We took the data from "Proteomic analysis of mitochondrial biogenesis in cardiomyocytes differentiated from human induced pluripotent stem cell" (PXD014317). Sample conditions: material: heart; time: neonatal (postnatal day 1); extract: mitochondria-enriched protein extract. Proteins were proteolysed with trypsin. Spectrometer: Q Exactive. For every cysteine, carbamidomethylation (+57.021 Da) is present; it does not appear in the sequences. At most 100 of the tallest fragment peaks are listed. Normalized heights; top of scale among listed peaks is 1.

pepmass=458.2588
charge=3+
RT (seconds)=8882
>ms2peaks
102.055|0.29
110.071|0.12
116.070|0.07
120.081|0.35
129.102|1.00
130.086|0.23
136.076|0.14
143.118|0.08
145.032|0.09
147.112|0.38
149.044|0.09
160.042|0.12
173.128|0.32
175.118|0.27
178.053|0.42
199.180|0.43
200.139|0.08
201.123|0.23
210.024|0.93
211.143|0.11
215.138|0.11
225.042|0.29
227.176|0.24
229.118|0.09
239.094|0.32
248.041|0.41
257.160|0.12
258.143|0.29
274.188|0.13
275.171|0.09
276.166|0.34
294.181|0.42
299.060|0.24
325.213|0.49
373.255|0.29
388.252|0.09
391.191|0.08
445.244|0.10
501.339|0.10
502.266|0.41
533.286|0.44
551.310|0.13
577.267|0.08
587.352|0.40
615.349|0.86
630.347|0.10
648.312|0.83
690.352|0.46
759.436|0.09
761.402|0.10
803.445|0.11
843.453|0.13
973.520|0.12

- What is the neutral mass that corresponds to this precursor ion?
  1371.755 Da; that is (m/z − 1.00728) times 3.

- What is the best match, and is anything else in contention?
  LSAKDVEELIQK
Estimated confidence: 99%

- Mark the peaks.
  129.102: y1-H2O
147.112: y1
173.128: a2
102.055: imm. E
258.143: b5^2
130.086: y1-NH3
201.123: b2
551.310: y9^2
973.520: y8
257.160: y2-H2O
630.347: y11^2
501.339: y4
275.171: y2
388.252: y3

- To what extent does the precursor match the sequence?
  Taking 458.2609 as the calculated m/z, the error equals -4.6 ppm.

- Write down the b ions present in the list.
  b2 and b5.